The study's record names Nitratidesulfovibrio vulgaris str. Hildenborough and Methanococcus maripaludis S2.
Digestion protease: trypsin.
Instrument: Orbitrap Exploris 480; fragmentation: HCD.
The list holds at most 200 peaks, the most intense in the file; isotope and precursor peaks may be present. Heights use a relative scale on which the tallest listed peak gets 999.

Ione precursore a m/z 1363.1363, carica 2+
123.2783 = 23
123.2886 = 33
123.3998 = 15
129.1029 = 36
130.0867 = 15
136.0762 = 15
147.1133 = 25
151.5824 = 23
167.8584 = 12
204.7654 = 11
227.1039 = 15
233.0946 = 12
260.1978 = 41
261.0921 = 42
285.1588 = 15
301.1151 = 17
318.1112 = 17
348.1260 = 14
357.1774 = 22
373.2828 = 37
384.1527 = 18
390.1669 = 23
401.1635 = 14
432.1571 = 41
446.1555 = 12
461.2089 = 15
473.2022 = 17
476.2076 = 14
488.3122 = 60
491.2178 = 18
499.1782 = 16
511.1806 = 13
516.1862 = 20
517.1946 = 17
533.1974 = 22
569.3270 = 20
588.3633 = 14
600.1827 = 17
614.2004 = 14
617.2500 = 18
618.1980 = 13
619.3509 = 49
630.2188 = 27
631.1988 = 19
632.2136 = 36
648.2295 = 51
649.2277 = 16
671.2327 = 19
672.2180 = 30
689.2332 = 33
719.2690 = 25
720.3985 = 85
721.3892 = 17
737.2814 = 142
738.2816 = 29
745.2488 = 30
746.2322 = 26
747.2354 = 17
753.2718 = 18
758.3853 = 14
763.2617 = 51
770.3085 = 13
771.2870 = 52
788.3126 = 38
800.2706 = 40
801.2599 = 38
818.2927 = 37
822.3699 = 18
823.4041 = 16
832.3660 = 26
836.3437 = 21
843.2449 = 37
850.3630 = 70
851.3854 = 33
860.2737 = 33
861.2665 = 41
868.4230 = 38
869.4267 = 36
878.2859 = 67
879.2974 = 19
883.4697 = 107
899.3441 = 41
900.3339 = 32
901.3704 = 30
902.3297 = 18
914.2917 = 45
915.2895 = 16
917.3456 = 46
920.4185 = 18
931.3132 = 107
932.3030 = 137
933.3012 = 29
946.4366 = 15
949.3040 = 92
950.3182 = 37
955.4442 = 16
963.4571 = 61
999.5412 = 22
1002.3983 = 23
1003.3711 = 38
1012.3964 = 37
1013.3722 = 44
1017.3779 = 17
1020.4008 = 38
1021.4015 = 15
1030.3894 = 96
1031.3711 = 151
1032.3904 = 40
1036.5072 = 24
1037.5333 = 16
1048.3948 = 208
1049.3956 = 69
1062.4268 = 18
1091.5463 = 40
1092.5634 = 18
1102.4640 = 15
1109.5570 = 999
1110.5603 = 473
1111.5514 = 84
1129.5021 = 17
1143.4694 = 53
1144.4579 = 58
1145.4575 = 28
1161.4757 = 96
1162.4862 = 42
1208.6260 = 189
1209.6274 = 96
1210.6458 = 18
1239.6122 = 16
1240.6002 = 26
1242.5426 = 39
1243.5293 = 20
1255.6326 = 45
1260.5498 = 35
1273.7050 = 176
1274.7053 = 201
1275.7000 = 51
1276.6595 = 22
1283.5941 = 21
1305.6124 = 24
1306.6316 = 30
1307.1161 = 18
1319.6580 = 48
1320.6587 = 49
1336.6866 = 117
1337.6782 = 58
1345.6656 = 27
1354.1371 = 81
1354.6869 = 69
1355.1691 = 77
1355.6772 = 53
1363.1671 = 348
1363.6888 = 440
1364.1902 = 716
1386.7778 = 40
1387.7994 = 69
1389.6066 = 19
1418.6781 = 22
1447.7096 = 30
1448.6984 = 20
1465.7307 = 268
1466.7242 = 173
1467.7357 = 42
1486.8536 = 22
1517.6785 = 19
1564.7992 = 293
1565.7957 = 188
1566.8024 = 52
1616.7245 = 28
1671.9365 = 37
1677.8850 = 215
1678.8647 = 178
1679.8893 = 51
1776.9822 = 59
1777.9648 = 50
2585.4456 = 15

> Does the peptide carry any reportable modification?
Nope.

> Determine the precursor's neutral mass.
2724.258 Da, which is the difference m/z − 1.00728 multiplied by 2.

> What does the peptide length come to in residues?
It has 24 residues.

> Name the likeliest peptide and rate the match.
MEGNTDDDAVIVEQVPEYTMDILK
Certainty: firm, 99%

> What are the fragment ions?
y1 (147.1133); y2 (260.1978); y3 (373.2828); y4 (488.3122); y5 (619.3509); y6 (720.3985); y7 (883.4697); y9 (1109.5570); y10 (1208.6260); y11 (1336.6866); y12 (1465.7307); y13 (1564.7992); y14 (1677.8850); b2 (261.0921); b3 (318.1112); b4 (432.1571); b6 (648.2295); b7 (763.2617); b8 (878.2859); b10 (1048.3948); b11 (1161.4757); b12 (1260.5498); b15 (1616.7245); y1-H2O (129.1029); y1-NH3 (130.0867); y9-H2O (1091.5463); y11-NH3 (1319.6580); y12-H2O (1447.7096); b6-H2O (630.2188); b6-NH3 (631.1988); b7-H2O (745.2488); b7-NH3 (746.2322); b8-H2O (860.2737); b8-NH3 (861.2665); b9-H2O (931.3132); b9-NH3 (932.3030); b10-H2O (1030.3894); b10-NH3 (1031.3711); b11-H2O (1143.4694); b11-NH3 (1144.4579); b12-H2O (1242.5426); b12-NH3 (1243.5293); a2 (233.0946); a10 (1020.4008); prec-H2O++ (1354.1371); internal PE (227.1039); internal EGN (301.1151); internal TMD (348.1260); internal VEQ (357.1774); internal PEY (390.1669); internal NTDD (446.1555); internal TMDI (461.2089); internal PEYT (491.2178); internal PEYTMD (737.2814); Y immonium (136.0762); b6 iso1 (649.2277); internal PEYTMD iso1 (738.2816); b7-NH3 iso1 (747.2354); b9-NH3 iso1 (933.3012); a10 iso1 (1021.4015); b10 iso1 (1049.3956); y9 iso1 (1110.5603); b11-NH3 iso1 (1145.4575); b11 iso1 (1162.4862); y10 iso1 (1209.6274); y11-NH3 iso1 (1320.6587); y12 iso1 (1466.7242); y12 iso2 (1467.7357); y13 iso1 (1565.7957); y13 iso2 (1566.8024)

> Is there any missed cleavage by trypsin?
None were missed.